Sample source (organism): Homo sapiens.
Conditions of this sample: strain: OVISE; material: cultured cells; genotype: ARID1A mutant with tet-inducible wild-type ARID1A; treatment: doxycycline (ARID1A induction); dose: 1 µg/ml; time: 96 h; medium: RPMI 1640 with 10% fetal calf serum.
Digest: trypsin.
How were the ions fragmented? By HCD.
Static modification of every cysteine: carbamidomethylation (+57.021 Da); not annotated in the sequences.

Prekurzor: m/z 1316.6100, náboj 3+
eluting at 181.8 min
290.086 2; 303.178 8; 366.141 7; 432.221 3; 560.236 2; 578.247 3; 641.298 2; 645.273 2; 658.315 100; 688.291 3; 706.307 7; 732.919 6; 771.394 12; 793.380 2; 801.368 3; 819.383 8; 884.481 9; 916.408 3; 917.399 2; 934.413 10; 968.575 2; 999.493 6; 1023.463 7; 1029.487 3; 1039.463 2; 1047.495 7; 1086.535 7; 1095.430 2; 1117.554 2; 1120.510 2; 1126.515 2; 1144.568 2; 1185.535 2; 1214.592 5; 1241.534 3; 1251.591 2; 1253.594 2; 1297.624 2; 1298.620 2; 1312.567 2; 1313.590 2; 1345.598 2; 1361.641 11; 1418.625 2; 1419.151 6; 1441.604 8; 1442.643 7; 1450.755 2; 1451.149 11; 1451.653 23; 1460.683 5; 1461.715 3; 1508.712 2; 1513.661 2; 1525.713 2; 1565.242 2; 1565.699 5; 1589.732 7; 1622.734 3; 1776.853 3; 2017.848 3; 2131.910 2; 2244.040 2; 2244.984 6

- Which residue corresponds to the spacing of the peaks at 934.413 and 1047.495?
  The separation is 113.082, consistent with leucine or isoleucine (L/I) at residue mass 113.084.

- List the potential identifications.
  AFEETQIDIPGGGSHGGSTMSLWEVM(+15.99)QSDLIPEEQR, secure

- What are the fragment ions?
  y2 303.178, y3 432.221, b5-H2O 560.236, b5 578.247, y5-NH3 641.298, y5 658.315, b6-H2O 688.291, b6 706.307, y6 771.394, b7-H2O 801.368, b7 819.383, y7 884.481, b8-H2O 916.408, b8-NH3 917.399, b8 934.413, y8 999.493, b9-H2O 1029.487, b9 1047.495, y9 1086.535, b10 1144.568, y10 1214.592, b13-H2O 1297.624, b13-H2O M+1 1298.620, y24(2+) 1345.598, y11 1361.641, y27-CH4SO(2+) 1419.151, y27-NH3(2+) 1442.643, y27(2+) 1451.149, y27(2+) M+1 1451.653, y12 1460.683, y29(2+) 1565.242, y13 1589.732

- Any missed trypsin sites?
  No missed sites.

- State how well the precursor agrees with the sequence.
  The mass error is +2.3 ppm, as the calculated m/z is 1316.6069.